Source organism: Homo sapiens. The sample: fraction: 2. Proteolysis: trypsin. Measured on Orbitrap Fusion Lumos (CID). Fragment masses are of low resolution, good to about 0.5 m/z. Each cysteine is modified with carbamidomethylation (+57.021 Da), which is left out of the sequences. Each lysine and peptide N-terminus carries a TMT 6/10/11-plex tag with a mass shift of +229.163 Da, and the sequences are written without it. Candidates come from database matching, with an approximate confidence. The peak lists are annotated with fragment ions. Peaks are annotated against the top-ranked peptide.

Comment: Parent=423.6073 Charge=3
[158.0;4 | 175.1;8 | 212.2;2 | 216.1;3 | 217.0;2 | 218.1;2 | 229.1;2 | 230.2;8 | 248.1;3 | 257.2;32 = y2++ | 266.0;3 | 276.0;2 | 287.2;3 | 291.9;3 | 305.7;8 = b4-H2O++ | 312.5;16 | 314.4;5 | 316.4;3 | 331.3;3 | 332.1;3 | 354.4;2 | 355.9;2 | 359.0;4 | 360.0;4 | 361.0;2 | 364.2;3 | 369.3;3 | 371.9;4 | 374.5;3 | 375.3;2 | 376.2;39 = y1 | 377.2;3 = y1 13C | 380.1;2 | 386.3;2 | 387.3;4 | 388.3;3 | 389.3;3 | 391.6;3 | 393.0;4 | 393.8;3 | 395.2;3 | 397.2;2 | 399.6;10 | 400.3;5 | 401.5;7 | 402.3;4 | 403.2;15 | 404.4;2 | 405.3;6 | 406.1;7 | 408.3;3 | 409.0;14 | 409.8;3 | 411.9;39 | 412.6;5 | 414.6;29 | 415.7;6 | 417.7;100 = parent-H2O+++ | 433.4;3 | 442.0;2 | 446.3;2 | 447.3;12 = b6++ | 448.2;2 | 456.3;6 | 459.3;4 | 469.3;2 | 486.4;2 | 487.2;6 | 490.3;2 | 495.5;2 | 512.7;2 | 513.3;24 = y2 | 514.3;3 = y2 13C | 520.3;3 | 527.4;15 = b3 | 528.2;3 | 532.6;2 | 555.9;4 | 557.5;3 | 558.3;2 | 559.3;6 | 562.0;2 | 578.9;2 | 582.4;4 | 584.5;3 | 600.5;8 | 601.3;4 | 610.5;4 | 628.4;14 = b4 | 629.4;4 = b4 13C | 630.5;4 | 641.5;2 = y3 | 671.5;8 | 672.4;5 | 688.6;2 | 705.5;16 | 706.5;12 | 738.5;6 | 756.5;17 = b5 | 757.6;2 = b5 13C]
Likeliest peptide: ALLTQHK
Chance of being right: 90%
Close rivals: none
PTMs: only the fixed ones | Chemical formula: C52[13C]8H103N13[15N]2O14 | Intensity explained: 39% | Cleavages seen: 4 of 6 | Residues whose order the peaks leave open: A1-L3